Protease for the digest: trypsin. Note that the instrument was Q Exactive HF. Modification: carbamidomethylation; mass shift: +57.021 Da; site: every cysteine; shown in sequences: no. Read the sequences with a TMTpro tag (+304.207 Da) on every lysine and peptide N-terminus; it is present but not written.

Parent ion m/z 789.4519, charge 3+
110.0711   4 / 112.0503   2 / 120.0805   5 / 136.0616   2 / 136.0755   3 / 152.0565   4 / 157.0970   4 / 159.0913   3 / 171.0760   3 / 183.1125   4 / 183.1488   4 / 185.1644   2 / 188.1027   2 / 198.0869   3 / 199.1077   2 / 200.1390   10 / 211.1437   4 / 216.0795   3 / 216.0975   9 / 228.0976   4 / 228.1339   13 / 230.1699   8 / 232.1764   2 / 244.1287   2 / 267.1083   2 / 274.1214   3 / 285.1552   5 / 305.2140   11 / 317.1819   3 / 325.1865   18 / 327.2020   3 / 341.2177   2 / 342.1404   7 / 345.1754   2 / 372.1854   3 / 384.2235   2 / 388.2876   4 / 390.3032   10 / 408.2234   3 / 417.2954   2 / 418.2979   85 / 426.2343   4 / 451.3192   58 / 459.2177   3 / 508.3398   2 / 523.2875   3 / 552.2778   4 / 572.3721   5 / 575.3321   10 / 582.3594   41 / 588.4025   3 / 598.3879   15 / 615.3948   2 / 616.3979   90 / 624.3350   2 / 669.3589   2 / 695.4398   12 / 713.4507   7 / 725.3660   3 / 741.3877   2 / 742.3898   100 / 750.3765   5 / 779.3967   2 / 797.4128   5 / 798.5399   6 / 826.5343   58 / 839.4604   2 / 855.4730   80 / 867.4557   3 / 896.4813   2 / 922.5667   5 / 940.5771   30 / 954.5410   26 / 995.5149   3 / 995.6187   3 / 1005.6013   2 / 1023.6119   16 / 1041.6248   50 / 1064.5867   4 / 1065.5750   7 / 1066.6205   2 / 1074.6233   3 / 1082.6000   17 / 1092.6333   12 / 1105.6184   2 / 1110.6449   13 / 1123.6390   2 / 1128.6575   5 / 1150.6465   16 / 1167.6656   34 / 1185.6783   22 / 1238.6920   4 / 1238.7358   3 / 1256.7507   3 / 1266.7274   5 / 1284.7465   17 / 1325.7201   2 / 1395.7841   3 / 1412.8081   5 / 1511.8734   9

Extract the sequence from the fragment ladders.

Converting the precursor at m/z 789.4519 (3+) to neutral mass gives 2365.334 Da.

From the C-terminus, the y series, with water plus one proton (19.018) as its origin:
y1 451.3192: +432.3014 = K(+304.21)
y2 582.3594: +131.0402 = M
y3 742.3898: +160.0304 = C(+57.02)
y4 855.4730: +113.0832 = L/I
y5 954.5410: +99.0680 = V
y6 1082.6000: +128.0590 = Q
y 1238.6920: +156.0920 = perhaps R, or G + V (order unknown)
y 1325.7201: +87.0281 = S
Remainder from the last y ion to MH+: 1040.62 = an unread stretch

b series, N-terminal residue first, counted from a proton (1.007):
b1 418.2979: +417.2906 = L/I with the terminal +304.21
b3 616.3979: +198.1000 = perhaps P + T (order unknown)
b4 713.4507: +97.0528 = P
b5 826.5343: +113.0836 = L/I
b6 940.5771: +114.0428 = N
b7 1041.6248: +101.0477 = T
b8 1128.6575: +87.0327 = S
b9 1185.6783: +57.0208 = G
b10 1284.7465: +99.0682 = V
b11 1412.8081: +128.0616 = Q
b12 1511.8734: +99.0653 = V

The steps fix L[198.1000 Da]PLNTSGVQVLCMK, where a mass stands for residues that they leave open. L is written for L/I.

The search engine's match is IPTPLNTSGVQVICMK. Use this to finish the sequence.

PT weighs 198.100, for the gap of 198.1000.
Total: 2365.336 Da calculated, 2365.334 Da from the precursor.

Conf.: 99%
Peaks accounted for: 451.32 -> y1, 582.36 -> y2, 742.39 -> y3, 855.47 -> y4, 954.54 -> y5, 1082.60 -> y6, 1238.69 -> y8, 1325.72 -> y9, 418.30 -> b1, 616.40 -> b3, 713.45 -> b4, 826.53 -> b5, 940.58 -> b6, 1041.62 -> b7, 1128.66 -> b8, 1185.68 -> b9, 1284.75 -> b10, 1412.81 -> b11, 1511.87 -> b12, 725.37 -> y3-NH3, 1065.58 -> y6-NH3, 598.39 -> b3-H2O, 695.44 -> b4-H2O, 922.57 -> b6-H2O, 1023.61 -> b7-H2O, 1110.64 -> b8-H2O, 1167.67 -> b9-H2O, 1266.73 -> b10-H2O, 1395.78 -> b11-NH3, 390.30 -> a1, 588.40 -> a3, 798.54 -> a5, 1256.75 -> a10, 157.10 -> int(GV), 183.15 -> int(PL-CO), 188.10 -> int(NT-CO), 198.09 -> int(NT-H2O), 199.11 -> int(PT), 200.14 -> int(LN-CO), 211.14 -> int(PL), 216.10 -> int(NT), 228.13 -> int(LN), 244.13 -> int(SGV), 274.12 -> int(IC), 285.16 -> int(GVQ), 325.19 -> int(PLN), 327.20 -> int(VQV), 341.22 -> int(QVI), 345.18 -> int(TSGV), 372.19 -> int(SGVQ), 384.22 -> int(GVQV), 426.23 -> int(TPLN), 523.29 -> int(PTPLN), 624.34 -> int(PTPLNT), 305.21 -> tag ion